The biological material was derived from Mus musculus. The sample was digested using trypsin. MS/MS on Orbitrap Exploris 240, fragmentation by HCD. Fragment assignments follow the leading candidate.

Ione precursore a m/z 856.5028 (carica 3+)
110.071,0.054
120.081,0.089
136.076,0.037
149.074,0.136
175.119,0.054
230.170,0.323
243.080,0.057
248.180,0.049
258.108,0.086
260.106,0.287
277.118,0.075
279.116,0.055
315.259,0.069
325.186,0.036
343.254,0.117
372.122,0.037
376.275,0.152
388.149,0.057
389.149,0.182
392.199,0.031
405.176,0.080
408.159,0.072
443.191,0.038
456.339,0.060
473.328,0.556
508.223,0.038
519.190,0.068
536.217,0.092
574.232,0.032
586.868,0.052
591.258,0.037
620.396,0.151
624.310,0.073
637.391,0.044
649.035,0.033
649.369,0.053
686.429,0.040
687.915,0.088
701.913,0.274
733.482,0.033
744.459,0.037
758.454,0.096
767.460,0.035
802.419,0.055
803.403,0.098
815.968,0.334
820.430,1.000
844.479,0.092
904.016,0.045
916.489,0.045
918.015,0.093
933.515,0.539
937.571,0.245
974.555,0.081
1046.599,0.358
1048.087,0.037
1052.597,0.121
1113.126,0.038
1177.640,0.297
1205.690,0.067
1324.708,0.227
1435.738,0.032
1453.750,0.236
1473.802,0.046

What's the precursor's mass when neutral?
2566.487 Da [(m/z − 1.00728) × 3].

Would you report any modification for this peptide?
Yes. Reportable: a TMT 6/10/11-plex tag on the N-terminus, a TMT 6/10/11-plex tag on K5, deamidation on N10 and a TMT 6/10/11-plex tag on K16.

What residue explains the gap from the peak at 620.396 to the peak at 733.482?
The distance between the peaks is 113.086, which fits the residue mass of leucine or isoleucine (L/I), 113.084.

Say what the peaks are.
y1 +K[TMT6plex]	376.275
y2 +P	473.328
y3 +F	620.396
y4 +L	733.482
y6 +GF	937.571
y7 +N[Deamidated]	1052.597
y15++	1113.126
b1 +[TMT6plex]-I	343.254
b2 +I	456.339
b4 +TE	686.429
b6++ +K[TMT6plex]E	586.868
b7++ +T	637.391
b8++ +E	701.913
b9++ +I	758.454
b10++ +N[Deamidated]	815.968
b11++ +G	844.479
b12++ +F	918.015
b13++ +L	974.555
b14++ +F	1048.087
a1	315.259
Imm-F	120.081
intact tag	230.170

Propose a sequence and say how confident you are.
[TMT6plex]-IITEK[TMT6plex]ETEIN[Deamidated]GFLFPK[TMT6plex]
Match probability: 0.99

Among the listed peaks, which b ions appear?
b1, b2, b4, b6, b7, b8, b9, b10, b11, b12, b13 and b14.

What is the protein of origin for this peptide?
Sterol 26-hydroxylase, mitochondrial (Cyp27a1, Q9DBG1), residues 408 to 423.

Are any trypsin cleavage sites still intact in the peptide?
1 missed, following K5.